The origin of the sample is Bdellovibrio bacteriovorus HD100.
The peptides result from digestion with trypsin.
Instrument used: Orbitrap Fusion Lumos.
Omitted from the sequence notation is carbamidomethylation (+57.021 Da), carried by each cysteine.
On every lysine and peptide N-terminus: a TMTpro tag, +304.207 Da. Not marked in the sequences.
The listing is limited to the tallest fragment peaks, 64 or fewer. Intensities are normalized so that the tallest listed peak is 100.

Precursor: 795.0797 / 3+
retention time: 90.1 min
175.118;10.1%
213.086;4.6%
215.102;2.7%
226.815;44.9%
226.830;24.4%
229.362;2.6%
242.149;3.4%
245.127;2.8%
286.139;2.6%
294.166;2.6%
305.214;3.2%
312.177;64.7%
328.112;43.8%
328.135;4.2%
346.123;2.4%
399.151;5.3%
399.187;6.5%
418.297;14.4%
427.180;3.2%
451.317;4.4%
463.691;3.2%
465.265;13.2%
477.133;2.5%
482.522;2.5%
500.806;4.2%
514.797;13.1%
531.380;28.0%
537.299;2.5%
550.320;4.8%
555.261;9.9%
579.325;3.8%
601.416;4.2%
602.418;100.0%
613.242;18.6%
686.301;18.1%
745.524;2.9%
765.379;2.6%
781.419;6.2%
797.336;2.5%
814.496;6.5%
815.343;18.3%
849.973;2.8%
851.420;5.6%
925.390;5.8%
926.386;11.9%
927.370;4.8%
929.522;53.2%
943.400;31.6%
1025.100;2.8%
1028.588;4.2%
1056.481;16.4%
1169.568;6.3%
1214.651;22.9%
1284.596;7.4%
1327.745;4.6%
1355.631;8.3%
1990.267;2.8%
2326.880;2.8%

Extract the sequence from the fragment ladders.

For precursor m/z 795.0797 and charge 3+: neutral mass 2382.217 Da.

From the C-terminus, the y series, with water plus one proton (19.018) as its origin:
y1 175.118: +156.100 = R
y2 312.177: +137.059 = H
y(n) 555.261: +243.084 = perhaps D + Q, or E + N, or G + W (order unknown)
y(n) 686.301: +131.040 = M
y(n) 815.343: +129.042 = E
y(n) 943.400: +128.057 = Q
y(n) 1056.481: +113.081 = L/I
y(n) 1169.568: +113.087 = L/I
y(n) 1284.596: +115.028 = D
y(n) 1355.631: +71.035 = A
From the end of the y ladder to the whole peptide (MH+): 1027.59 = an unassigned stretch

The b series is read from the N-terminus and starts from a proton (1.007):
b1 418.297: +417.290 = L/I with the terminal +304.21
b2 531.380: +113.083 = L/I
b3 602.418: +71.038 = A
b5 814.496: +212.078 = perhaps D + P (order unknown)
b6 929.522: +115.026 = D
b7 1028.588: +99.066 = V
b(n) 1214.651: +186.063 = perhaps W, or A + D, or E + G (order unknown)
b(n) 1327.745: +113.094 = L/I

Combined: LLA{212.078}DVADLLQEM{243.084}HR. These steps give only the mass of each gap. L stands for leucine or isoleucine, which have the same mass.

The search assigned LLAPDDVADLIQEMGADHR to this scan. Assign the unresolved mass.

PD accounts for the 212.078 gap (calc. 212.080).
GAD accounts for the 243.084 gap (calc. 243.086).
The whole peptide comes to 2382.217 Da, against 2382.217 measured.

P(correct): 99%
Peak assignments:
- y1, 175.12
- int(PD), 213.09
- int(DV), 215.10
- int(IQ), 242.15
- int(DVA), 286.14
- y2-H2O, 294.17
- whole tag, 305.21
- y2, 312.18
- int(PDD), 328.11
- int(APDD), 399.15
- b1, 418.30
- int(PDDV), 427.18
- y8-NH3^2, 463.69
- b2, 531.38
- y5, 555.26
- b3, 602.42
- int(PDDVAD), 613.24
- y6, 686.30
- y7-H2O, 797.34
- b5, 814.50
- y7, 815.34
- y8-H2O, 925.39
- b6, 929.52
- y8, 943.40
- b7, 1028.59
- y9, 1056.48
- y10, 1169.57
- b9, 1214.65
- y11, 1284.60
- b10, 1327.75
- y12, 1355.63